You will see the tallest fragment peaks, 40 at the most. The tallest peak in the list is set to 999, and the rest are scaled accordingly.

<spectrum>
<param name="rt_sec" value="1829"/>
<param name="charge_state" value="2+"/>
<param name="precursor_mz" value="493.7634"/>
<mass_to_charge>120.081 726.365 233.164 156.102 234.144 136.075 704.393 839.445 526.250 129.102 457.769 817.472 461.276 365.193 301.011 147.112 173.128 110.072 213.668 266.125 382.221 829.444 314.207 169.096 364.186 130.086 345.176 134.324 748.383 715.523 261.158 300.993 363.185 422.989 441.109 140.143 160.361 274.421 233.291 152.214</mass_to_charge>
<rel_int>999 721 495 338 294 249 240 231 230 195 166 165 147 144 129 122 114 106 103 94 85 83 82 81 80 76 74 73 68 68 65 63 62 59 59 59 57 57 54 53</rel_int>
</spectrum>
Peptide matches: {"FLK(+72.02)YESK": "90%"}
Modified residues: lactylation on K3; Explained intensity: 62%; Bond coverage: 6 of 6; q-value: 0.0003; Source protein: Receptor expression-enhancing protein (LOC113202657, A0A6J1S1V0); Residues: 146-152; Measured neutral mass: 985.512 Da
Peaks accounted for: imm F = 120.08; y5+ = 726.37; a2+ = 233.16; y2+ = 234.14; imm Y = 136.08; y6+ = 839.45; y4+ = 526.25; y1-H2O+ = 129.10; b3+ = 461.28; y1+ = 147.11; int. LK(+72.02) = 314.21; int. K(+72.02)Y = 364.19; y1-NH3+ = 130.09; y3-H2O+ = 345.18; b2+ = 261.16; y3+ = 363.19

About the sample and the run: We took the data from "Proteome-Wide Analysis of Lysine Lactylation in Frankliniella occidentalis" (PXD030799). Sample from Frankliniella sp. BIOUG14947-G11. Experimental condition: material: whole insect; extract: anti-lactyllysine immunoaffinity enrichment. The digestion used trypsin. Run on Q Exactive HF, fragmented with HCD.